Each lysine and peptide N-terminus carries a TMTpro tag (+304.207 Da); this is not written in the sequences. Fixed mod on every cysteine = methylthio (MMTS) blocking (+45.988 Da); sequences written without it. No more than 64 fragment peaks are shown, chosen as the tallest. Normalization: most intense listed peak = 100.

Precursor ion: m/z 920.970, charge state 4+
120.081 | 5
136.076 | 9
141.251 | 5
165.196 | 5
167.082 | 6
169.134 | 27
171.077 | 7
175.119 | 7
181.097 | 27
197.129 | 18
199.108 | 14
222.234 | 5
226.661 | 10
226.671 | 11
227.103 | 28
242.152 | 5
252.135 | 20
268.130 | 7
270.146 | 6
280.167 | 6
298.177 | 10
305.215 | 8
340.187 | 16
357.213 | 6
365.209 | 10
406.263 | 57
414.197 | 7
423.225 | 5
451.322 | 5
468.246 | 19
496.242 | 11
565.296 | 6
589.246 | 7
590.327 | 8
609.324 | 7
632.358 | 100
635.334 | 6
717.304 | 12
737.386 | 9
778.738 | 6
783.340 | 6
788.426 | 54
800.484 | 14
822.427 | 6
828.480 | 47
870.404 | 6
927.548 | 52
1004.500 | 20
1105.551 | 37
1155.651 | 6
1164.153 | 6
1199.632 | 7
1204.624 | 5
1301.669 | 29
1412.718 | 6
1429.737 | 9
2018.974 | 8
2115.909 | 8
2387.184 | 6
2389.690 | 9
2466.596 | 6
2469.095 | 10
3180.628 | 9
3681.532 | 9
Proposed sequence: TPEPVVPTAPELQPSTSTDQPVTSEPTSQVTR (very likely, 90%)
Modifications: only the fixed ones
Elemental formula: C152[13C]7H259N39[15N]2O58
Theoretical neutral mass: 3679.8753 Da
Explained intensity: 75%
Bond coverage: 12 of 31
Protein: Mediator of DNA damage checkpoint protein 1 (MDC1, Q14676)
Residues: 1157-1188
Protein's organism: Homo sapiens
Measured neutral mass: 3679.851 Da
Order taken from the database: P2-E3, P4-V5, P7-D19, S24-E25, P26-T27, S28-T31
Marked peaks: 175.119: y1; 590.327: y5; 788.426: y7; 1004.500: y9; 1105.551: y10; 1204.624: y11; 1301.669: y12; 1429.737: y13; 406.263: b1; 632.358: b3; 828.480: b5; 927.548: b6; 800.484: a5; 169.134: PV-CO internal; 181.097: PT-H2O internal; 197.129: PV internal; 199.108: PT internal; 227.103: PE internal; 242.152: LQ internal; 252.135: PTA-H2O internal; 270.146: PTA internal; 280.167: VPT-H2O internal; 298.177: VPT internal; 340.187: PEL internal; 414.197: QPST internal; 423.225: PEPV internal; 468.246: PELQ internal; 496.242: PTAPE internal; 565.296: PELQP internal; 589.246: PSTSTD internal; 609.324: PTAPEL internal; 305.215: cleaved tag

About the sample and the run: The sample was sourced from Homo sapiens. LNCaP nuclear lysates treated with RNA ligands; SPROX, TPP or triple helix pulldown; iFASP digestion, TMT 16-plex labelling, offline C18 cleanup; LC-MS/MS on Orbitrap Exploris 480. Conditions of this sample: strain: LNCaP; material: nuclear lysate. The peptides come from proteins digested with trypsin. MS2 spectra: HCD, acquired on Orbitrap Exploris 480.